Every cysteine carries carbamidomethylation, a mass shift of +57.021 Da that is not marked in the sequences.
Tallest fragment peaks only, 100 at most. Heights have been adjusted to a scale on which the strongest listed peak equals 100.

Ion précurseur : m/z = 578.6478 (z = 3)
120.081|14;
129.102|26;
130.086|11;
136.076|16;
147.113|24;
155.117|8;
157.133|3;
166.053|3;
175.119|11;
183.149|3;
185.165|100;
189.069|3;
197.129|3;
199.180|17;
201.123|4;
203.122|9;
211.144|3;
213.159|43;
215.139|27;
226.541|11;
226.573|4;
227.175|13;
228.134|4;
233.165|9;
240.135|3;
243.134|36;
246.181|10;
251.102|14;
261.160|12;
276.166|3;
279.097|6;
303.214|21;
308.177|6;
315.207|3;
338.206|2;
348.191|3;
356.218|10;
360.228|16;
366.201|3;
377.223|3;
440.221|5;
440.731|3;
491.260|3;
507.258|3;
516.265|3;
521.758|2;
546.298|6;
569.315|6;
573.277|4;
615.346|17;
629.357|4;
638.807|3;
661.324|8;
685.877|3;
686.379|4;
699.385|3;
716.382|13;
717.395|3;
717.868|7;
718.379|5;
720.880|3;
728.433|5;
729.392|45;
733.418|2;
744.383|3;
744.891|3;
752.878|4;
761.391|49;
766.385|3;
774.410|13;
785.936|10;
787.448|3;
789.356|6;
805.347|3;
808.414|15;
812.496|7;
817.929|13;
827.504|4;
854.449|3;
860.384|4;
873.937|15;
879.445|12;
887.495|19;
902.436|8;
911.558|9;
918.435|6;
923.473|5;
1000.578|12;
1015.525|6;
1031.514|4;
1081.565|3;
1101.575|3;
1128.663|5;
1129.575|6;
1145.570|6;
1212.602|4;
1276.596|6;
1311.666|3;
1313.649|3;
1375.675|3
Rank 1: VLSGMDRLEIINM(+15.99)VK, probability 55%; VLSGM(+15.99)DRLEIINMVK, probability 45%
Taxon: Fervidobacterium pennivorans
Matched peaks for the first candidate:
ion	m/z
y1	147.113
y2	246.181
y4	507.258
y6	733.418
y12 2+	717.868
y13 2+	761.391
y14 2+	817.929
b2	213.159
y1-H2O	129.102
y1-NH3	130.086
y8-CH4SO	911.558
y12-CH4SO 2+	685.877
y13-CH4SO 2+	729.392
y13-NH3 2+	752.878
y14-CH4SO 2+	785.936
b8-H2O	854.449
a2	185.165
internal-LEI-H2O	338.206
internal-LEI	356.218
y12-CH4SO 2+ M+1	686.379

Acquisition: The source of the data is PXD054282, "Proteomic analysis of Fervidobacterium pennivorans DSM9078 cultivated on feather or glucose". The sample was taken from Fervidobacterium pennivorans DSM 9078. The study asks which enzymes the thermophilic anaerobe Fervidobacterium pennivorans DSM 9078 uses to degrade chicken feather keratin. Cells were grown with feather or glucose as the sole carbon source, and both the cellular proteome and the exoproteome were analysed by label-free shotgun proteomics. Recorded for this sample: strain: DSM 9078; genome: CP003260. The sample was digested using trypsin. Note that the instrument was Orbitrap Exploris 480.